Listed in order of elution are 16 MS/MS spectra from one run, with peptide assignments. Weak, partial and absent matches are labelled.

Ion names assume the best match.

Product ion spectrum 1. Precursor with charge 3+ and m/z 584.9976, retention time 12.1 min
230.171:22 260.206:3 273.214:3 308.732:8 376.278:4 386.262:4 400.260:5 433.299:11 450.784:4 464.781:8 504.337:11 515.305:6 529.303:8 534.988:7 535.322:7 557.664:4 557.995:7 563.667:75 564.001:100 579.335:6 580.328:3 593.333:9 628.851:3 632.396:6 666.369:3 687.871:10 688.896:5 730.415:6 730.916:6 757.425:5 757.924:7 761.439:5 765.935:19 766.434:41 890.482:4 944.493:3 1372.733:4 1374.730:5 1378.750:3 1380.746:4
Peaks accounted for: y1 +K[+229.1629] at 376.278 | y2 +G at 433.299 | y3 +A at 504.337 | y4 +Q at 632.396 | y5 +E at 761.439 | y6 +E at 890.482 | y8++ +K[+229.1629]E at 688.896 | precursor-CH4SO+++ at 563.667 | cleaved tag at 230.171 | precursor-CH4SO+++ M+1 at 564.001
Sequence: [+229.1629]-M[+15.9949]K[+229.1629]EEEQAGK[+229.1629] (90%)
Chemical formula: C66[13C]12H132N15[15N]3O24S
Precursor mass error: +0.8 ppm
Bonds covered: 7 of 8
Protein: RWD domain-containing protein 1 (Rwdd1, Q99ND9)

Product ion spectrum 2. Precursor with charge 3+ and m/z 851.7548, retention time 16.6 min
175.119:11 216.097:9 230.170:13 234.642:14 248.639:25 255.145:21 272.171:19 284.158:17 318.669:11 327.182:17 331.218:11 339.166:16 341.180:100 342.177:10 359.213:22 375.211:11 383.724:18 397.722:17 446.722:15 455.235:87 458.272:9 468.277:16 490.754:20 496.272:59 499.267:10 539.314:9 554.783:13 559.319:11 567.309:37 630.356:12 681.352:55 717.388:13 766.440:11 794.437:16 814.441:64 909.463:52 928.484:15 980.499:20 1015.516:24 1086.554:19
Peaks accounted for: y1 +R at 175.119 | y2 +P at 272.171 | y4 +VS at 458.272 | y5 +T at 559.319 | y6 +A at 630.356 | y7 +S at 717.388 | y8 +P at 814.441 | y9 +N at 928.484 | y10 +S at 1015.516 | y11 +A at 1086.554 | b1 +[+229.1629]-E at 359.213 | b2 +H at 496.272 | b2++ at 248.639 | b3 +A at 567.309 | b3++ at 284.158 | b4 +N at 681.352 | b4++ at 341.180 | b5 +I at 794.437 | b5++ at 397.722 | b6 +D at 909.463 | b6++ at 455.235 | b7 +A at 980.499 | b7++ at 490.754 | b8++ +Q at 554.783 | y2-NH3 at 255.145 | y3-NH3 at 342.177 | b6-NH3++ at 446.722 | a1 at 331.218 | a2 at 468.277 | a3 at 539.314 | a5 at 766.440 | int(QS) at 216.097 | cleaved tag at 230.170
Sequence: [+229.1629]-EHANIDAQSGSQASNPSATVSPR (99%)
Chemical formula: C101[13C]4H170N33[15N]O40
Precursor mass error: +0.3 ppm
Bonds covered: 18 of 22
Protein: NAD-dependent protein deacetylase sirtuin-2 (Sirt2, Q5RJQ4)

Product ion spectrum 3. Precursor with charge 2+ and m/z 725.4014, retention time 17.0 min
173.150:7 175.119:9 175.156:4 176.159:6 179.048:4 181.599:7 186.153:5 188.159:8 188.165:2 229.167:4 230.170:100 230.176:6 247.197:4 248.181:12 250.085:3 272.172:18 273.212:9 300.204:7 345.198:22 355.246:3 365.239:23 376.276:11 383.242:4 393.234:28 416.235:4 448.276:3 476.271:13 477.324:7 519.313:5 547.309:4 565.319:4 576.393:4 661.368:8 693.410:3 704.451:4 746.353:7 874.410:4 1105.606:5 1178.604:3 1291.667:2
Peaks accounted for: y1 +K[+229.1629] at 376.276 | y2 +T at 477.324 | y3 +V at 576.393 | y4 +Q at 704.451 | y8 at 1105.606 | b1 +[+229.1629]-D at 345.198 | b2 +A at 416.235 | b5 +TND at 746.353 | b6 +Q at 874.410 | cleaved tag at 230.170
Sequence: [+229.1629]-DATNDQVTK[+229.1629] (99%)
Chemical formula: C55[13C]8H106N14[15N]2O22
Precursor mass error: +0.4 ppm
Bonds covered: 6 of 8

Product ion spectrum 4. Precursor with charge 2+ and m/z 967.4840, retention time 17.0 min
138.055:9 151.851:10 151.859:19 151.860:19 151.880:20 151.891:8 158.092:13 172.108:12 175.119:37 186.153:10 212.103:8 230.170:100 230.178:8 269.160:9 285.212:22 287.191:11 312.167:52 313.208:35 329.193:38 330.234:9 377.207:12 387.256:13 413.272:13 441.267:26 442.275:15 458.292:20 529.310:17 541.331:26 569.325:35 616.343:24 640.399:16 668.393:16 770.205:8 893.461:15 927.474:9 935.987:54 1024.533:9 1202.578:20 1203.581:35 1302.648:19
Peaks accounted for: y1 +R at 175.119 | y3 +PG at 329.193 | y4 +L at 442.275 | y5 +S at 529.310 | y6 +S at 616.343 | y13 at 1202.578 | b1 +[+229.1629]-M[+15.9949] at 377.207 | y1-NH3 at 158.092 | y3-NH3 at 312.167 | b2-CH4SO at 441.267 | b3-CH4SO at 569.325 | b4-CH4SO at 668.393 | b9-CH4SO at 1024.533 | cleaved tag at 230.170
Sequence: [+229.1629]-M[+15.9949]QQVGGGGQTESSLPGR (90%)
Chemical formula: C75[13C]4H133N24[15N]O29S
Precursor mass error: +0.4 ppm
Bonds covered: 7 of 16

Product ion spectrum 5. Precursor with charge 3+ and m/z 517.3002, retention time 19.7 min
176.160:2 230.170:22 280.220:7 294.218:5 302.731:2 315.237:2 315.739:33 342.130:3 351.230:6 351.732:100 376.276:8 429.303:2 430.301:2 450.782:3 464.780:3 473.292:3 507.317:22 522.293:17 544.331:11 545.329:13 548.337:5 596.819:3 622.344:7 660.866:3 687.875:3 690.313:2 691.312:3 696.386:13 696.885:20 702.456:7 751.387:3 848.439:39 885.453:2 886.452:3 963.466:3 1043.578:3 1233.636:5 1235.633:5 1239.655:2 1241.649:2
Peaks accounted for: y1 +K[+229.1629] at 376.276 | y2 +M at 507.317 | y3 +D at 622.344 | y4 +E at 751.387 | y5 +P at 848.439 | y6 +D at 963.466 | b1++ +[+229.1629]-K[+229.1629] at 294.218 | b2 +D at 702.456 | b2++ at 351.732 | b4++ +PE at 464.780 | b5 +D at 1043.578 | b5++ at 522.293 | int(DPE) at 342.130 | cleaved tag at 230.170
Sequence: [+229.1629]-K[+229.1629]DPEDMK[+229.1629] (99%)
Chemical formula: C59[13C]12H119N12[15N]3O20S
Precursor mass error: -0.2 ppm
Bonds covered: 6 of 6

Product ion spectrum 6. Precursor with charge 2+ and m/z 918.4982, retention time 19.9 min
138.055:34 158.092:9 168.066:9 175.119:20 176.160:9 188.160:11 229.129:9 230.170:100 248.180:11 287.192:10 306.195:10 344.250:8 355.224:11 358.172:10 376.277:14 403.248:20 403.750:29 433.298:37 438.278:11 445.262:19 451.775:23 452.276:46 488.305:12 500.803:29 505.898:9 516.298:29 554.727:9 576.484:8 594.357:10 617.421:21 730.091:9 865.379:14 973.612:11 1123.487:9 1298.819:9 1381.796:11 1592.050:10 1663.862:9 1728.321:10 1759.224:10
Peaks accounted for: y1 +K[+229.1629] at 376.277 | y2 +G at 433.298 | y4 +AL at 617.421 | b1 +[+229.1629]-G at 287.192 | b3 +TG at 445.262 | b4 +A at 516.298 | a4 at 488.305 | cleaved tag at 230.170
Sequence: [+229.1629]-GTGAAGSSQTGDALGK[+229.1629] (90%)
Chemical formula: C70[13C]8H132N20[15N]2O28
Precursor mass error: +1.5 ppm
Bonds covered: 6 of 15
Protein: Transcription factor 4 (Tcf4, Q62655)

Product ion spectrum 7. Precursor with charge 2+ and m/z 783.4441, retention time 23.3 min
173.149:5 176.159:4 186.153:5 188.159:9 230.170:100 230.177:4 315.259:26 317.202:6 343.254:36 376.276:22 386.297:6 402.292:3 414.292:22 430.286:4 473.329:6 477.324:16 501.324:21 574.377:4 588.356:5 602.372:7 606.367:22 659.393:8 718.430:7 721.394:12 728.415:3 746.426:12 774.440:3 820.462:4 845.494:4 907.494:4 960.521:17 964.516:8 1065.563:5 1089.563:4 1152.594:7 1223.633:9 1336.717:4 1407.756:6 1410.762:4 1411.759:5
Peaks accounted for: y1 +K[+229.1629] at 376.276 | y2 +T at 477.324 | y3 +E at 606.367 | y4 +D at 721.394 | y5 +V at 820.462 | y6 +S at 907.494 | y7 +G at 964.516 | y8 +T at 1065.563 | y9 +S at 1152.594 | y10 +A at 1223.633 | b1 +[+229.1629]-L at 343.254 | b2 +A at 414.292 | b3 +S at 501.324 | b4 +T at 602.372 | b5 +G at 659.393 | b6 +S at 746.426 | b7 +V at 845.494 | b8 +D at 960.521 | b9 +E at 1089.563 | y3-H2O at 588.356 | b6-H2O at 728.415 | a1 at 315.259 | a2 at 386.297 | a3 at 473.329 | a4 at 574.377 | a6 at 718.430 | precursor-H2O++ at 774.440 | cleaved tag at 230.170
Sequence: [+229.1629]-LASTGSVDETK[+229.1629] (99%)
Chemical formula: C61[13C]8H118N14[15N]2O24
Precursor mass error: +1.4 ppm
Bonds covered: 10 of 10
Protein: BTB/POZ domain-containing protein 8 (Btbd8, D4A0X3)

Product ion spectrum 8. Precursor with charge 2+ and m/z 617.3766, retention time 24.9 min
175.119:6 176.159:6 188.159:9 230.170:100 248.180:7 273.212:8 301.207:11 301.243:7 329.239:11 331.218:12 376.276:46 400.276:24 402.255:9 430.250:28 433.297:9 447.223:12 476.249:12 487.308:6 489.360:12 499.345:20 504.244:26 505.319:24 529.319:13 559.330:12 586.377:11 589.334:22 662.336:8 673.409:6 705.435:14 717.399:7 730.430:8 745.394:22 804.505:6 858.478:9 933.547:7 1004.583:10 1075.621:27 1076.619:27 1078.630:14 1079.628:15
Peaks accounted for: y1 +K[+229.1629] at 376.276 | y2 +G at 433.297 | b1 +[+229.1629]-T at 331.218 | b3 +VE at 559.330 | b6 +IEG at 858.478 | cleaved tag at 230.170
Sequence: [+229.1629]-TVEIEGK[+229.1629] (55%) or [+229.1629]-AEVSELK[+229.1629] (15%)

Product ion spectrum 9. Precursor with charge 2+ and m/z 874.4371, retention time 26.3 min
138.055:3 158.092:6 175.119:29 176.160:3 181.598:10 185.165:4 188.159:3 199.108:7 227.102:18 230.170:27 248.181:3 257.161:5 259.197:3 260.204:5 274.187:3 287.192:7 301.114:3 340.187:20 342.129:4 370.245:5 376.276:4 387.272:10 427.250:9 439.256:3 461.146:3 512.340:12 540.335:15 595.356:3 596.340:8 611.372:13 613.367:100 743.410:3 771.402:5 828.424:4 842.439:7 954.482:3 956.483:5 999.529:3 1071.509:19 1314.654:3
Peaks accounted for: y1 +R at 175.119 | y2 +V at 274.187 | y3 +L at 387.272 | y5 +PE at 613.367 | y12 at 1314.654 | b1 +[+229.1629]-G at 287.192 | y1-NH3 at 158.092 | y2-NH3 at 257.161 | y3-NH3 at 370.245 | y5-H2O at 595.356 | y5-NH3 at 596.340 | b3-CH4SO at 427.250 | b4-CH4SO at 540.335 | b5-CH4SO at 611.372 | b6-CH4SO at 771.402 | b7-CH4SO at 828.424 | b8-CH4SO at 956.483 | b9-CH4SO at 1071.509 | a1 at 259.197 | precursor-CH4SO++ at 842.439 | int(PE-CO) at 199.108 | int(PE) at 227.102 | int(GQD) at 301.114 | int(PEL) at 340.187 | int(DPE) at 342.129 | int(PELV) at 439.256 | int(C[+57.0215]GQD) at 461.146 | cleaved tag at 230.170
Sequence: [+229.1629]-GM[+15.9949]GLAC[+57.0215]GQDPELVR (90%)
Chemical formula: C69[13C]4H123N20[15N]O24S2
Precursor mass error: +0.0 ppm
Bonds covered: 6 of 13

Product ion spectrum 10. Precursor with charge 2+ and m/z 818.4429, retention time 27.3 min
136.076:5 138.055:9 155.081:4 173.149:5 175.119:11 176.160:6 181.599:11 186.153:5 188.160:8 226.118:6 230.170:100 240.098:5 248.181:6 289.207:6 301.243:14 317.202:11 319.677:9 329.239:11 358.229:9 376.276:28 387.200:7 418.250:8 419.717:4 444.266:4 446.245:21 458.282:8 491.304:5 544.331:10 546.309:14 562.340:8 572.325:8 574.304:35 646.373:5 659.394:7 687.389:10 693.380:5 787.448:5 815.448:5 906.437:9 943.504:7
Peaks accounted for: y1 +K[+229.1629] at 376.276 | y2 +D at 491.304 | y3 +A at 562.340 | y4 +M at 693.380 | b1 +[+229.1629]-S at 317.202 | b2 +E at 446.245 | b3 +Q at 574.304 | b4 +I at 687.389 | b5 +Q at 815.448 | b6 +Q at 943.504 | y3-H2O at 544.331 | a1 at 289.207 | a2 at 418.250 | a3 at 546.309 | a4 at 659.394 | a5 at 787.448 | cleaved tag at 230.170
Sequence: [+229.1629]-SEQIQQMADK[+229.1629] (99%)
Chemical formula: C63[13C]8H120N16[15N]2O23S
Precursor mass error: +0.5 ppm
Bonds covered: 9 of 9
Protein: Citron rho-interacting kinase (Cit, E9PSL7)

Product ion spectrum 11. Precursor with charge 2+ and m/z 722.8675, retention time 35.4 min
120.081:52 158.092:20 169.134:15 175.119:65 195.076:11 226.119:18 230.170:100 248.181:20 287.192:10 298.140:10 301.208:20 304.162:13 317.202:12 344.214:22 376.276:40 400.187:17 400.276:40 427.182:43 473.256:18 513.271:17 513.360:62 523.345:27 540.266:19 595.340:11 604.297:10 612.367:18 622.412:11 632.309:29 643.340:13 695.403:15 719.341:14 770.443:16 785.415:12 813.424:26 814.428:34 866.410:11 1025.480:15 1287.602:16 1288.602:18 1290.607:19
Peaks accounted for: y1 +R at 175.119 | y7 at 813.424 | b1 +[+229.1629]-S at 317.202 | b4 +AED at 632.309 | b5 +S at 719.341 | b6 +F at 866.410 | y1-NH3 at 158.092 | immonium F at 120.081 | cleaved tag at 230.170
Sequence: [+229.1629]-SAEDSFTGFVR (99%)
Chemical formula: C61[13C]4H98N15[15N]O21
Precursor mass error: +0.5 ppm
Bonds covered: 5 of 10

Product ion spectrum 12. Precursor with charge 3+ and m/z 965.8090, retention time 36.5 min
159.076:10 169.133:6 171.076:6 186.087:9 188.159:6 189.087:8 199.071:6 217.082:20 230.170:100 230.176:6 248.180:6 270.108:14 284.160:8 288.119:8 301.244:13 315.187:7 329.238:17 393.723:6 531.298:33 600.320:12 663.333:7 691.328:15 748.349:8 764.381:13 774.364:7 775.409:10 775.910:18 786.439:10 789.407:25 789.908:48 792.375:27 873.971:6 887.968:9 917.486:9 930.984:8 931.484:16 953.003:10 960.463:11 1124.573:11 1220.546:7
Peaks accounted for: b1 +[+229.1629]-V at 329.238 | b3 +SD at 531.298 | b4 +C[+57.0215] at 691.328 | b5 +T at 792.375 | b7 +PA at 960.463 | b9 +ME at 1220.546 | b10++ +K[+229.1629] at 789.407 | b13++ +PVS at 930.984 | y2-H2O at 159.076 | y3-H2O at 288.119 | b5-H2O at 774.364 | a1 at 301.244 | a4 at 663.333 | a5 at 764.381 | int(PVS) at 284.160 | int(PAMEK[+229.1629]) at 786.439 | cleaved tag at 230.170 | b13++ M+1 at 931.484
Sequence: [+229.1629]-VSDC[+57.0215]TPAMEK[+229.1629]PVSAVTDANASEAS (90%)
Chemical formula: C114[13C]8H201N29[15N]2O45S2
Precursor mass error: +0.3 ppm
Bonds covered: 8 of 23
Protein: Golgi reassembly stacking protein 2 (Gorasp2, A0A8I6A616)

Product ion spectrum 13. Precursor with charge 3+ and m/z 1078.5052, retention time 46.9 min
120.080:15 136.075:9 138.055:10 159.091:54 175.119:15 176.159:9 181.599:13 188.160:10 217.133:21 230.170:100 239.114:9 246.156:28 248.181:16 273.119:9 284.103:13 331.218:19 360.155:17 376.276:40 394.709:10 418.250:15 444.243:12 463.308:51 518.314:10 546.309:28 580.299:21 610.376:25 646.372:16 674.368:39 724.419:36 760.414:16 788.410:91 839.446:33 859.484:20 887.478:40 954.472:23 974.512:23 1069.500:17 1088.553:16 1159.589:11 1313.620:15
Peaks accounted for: y1 +K[+229.1629] at 376.276 | y2 +S at 463.308 | y3 +F at 610.376 | y4 +N at 724.419 | y5 +D at 839.446 | y6 +D at 954.472 | y7 +D at 1069.500 | y9 +PF at 1313.620 | b1 +[+229.1629]-T at 331.218 | b2 +S at 418.250 | b3 +Q at 546.309 | b4 +Q at 674.368 | b5 +N at 788.410 | b6 +V at 887.478 | b7 +S at 974.512 | b8 +N at 1088.553 | b9 +A at 1159.589 | a3 at 518.314 | a4 at 646.372 | a5 at 760.414 | a6 at 859.484 | int(SNA) at 273.119 | int(PFD) at 360.155 | immonium F at 120.080 | immonium W at 159.091 | cleaved tag at 230.170
Sequence: [+229.1629]-TSQQNVSNASEGSTWNPFDDDNFSK[+229.1629] (99%)
Chemical formula: C132[13C]8H207N35[15N]2O51
Precursor mass error: -0.4 ppm
Bonds covered: 17 of 24

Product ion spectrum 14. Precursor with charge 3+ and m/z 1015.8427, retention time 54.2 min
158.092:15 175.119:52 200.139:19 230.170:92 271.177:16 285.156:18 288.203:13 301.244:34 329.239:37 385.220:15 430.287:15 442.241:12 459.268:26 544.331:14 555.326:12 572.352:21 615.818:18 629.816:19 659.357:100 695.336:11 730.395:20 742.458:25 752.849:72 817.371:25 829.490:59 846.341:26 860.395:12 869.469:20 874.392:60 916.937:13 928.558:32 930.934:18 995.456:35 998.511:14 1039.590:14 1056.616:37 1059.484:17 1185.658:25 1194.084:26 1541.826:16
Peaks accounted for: y1 +R at 175.119 | y2 +L at 288.203 | y4 +GN at 459.268 | y5 +I at 572.352 | y7 +GI at 742.458 | y8 +S at 829.490 | y9 +V at 928.558 | y10 +Q at 1056.616 | y11 +E at 1185.658 | y14 +ENL at 1541.826 | y21++ at 1194.084 | b1 +[+229.1629]-V at 329.239 | b2 +T at 430.287 | b3 +N at 544.331 | b4 +D at 659.357 | b5 +A at 730.395 | b9++ at 629.816 | b10++ +M at 695.336 | b11++ +D at 752.849 | b12++ +E at 817.371 | b13++ +N at 874.392 | b14++ +L at 930.934 | b15++ +E at 995.456 | b16++ +Q at 1059.484 | y1-NH3 at 158.092 | y2-NH3 at 271.177 | y3-NH3 at 385.220 | y4-NH3 at 442.241 | y5-NH3 at 555.326 | y10-NH3 at 1039.590 | b6-NH3 at 869.469 | b7-NH3 at 998.511 | a1 at 301.244 | int(IGN) at 285.156 | cleaved tag at 230.170
Sequence: [+229.1629]-VTNDARENEMDENLEQVSGIIGNLR (99%)
Chemical formula: C122[13C]4H210N37[15N]O47S
Precursor mass error: +0.9 ppm
Bonds covered: 19 of 24
Protein: Synaptosomal-associated protein 25 (Snap25, P60881)

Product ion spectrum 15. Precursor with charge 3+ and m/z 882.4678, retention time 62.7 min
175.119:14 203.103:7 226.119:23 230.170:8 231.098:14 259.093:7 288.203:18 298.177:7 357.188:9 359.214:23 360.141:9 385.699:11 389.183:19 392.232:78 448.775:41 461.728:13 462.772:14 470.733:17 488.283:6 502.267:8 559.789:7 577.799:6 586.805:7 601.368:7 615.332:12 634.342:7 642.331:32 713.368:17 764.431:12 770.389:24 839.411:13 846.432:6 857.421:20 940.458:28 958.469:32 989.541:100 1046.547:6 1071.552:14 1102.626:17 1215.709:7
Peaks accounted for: y1 +R at 175.119 | y2 +L at 288.203 | y4 +AE at 488.283 | y5 +L at 601.368 | y6 +Y at 764.431 | y8 +PQ at 989.541 | y9 +I at 1102.626 | y10 +L at 1215.709 | b1 +[+229.1629]-E at 359.214 | b4 +PGE at 642.331 | b5 +A at 713.368 | b6 +G at 770.389 | b7 +S at 857.421 | b8 +T at 958.469 | b9 +I at 1071.552 | b7-H2O at 839.411 | b8-H2O at 940.458 | int(TE-CO) at 203.103 | int(PQ) at 226.119 | int(TE) at 231.098 | int(EE) at 259.093 | int(TEE) at 360.141 | int(PQY) at 389.183 | int(IPQY) at 502.267 | cleaved tag at 230.170
Sequence: [+229.1629]-EPGEAGSTITEELIPQYLAELR (99%)
Chemical formula: C114[13C]4H190N27[15N]O40
Precursor mass error: +0.6 ppm
Bonds covered: 15 of 21

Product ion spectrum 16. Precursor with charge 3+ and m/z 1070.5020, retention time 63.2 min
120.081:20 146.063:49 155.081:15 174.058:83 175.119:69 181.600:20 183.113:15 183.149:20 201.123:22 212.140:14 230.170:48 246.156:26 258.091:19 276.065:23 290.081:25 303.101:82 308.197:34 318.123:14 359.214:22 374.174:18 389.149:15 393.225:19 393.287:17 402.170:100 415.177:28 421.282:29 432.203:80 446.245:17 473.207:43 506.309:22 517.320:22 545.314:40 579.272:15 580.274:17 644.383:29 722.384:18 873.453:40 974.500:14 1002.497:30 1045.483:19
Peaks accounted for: y1 +R at 175.119 | y2 +A at 246.156 | y3 +F at 393.225 | y4 +L at 506.309 | y6 +SE at 722.384 | y8 +C[+57.0215]Y at 1045.483 | b1 +[+42.0106]-M at 174.058 | b2 +E at 303.101 | b3 +V at 402.170 | b4 +A at 473.207 | a1 at 146.063 | a3 at 374.174 | int(GP) at 155.081 | int(LS-H2O) at 183.113 | int(LS) at 201.123 | int(PPL) at 308.197 | int(PPLL) at 421.282 | immonium F at 120.081
Sequence: [+42.0106]-MEVAAGGGGGAGPPLLLSDSEQQC[+57.0215]YSELFAR (90%)
Chemical formula: C137H213N37O48S2
Precursor mass error: +1.1 ppm
Bonds covered: 10 of 30
Protein: Similar to RalBP1 associated Eps domain containing protein 2 (RalBP1-interacting protein 2) (Predicted) (Reps2, A6K2P2)

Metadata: This one is from Rattus norvegicus. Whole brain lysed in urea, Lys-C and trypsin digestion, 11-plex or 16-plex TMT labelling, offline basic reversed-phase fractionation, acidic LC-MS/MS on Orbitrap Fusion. The sample: material: whole brain. The peptides result from digestion with trypsin. Spectra were acquired by HCD fragmentation; the instrument was Orbitrap Fusion.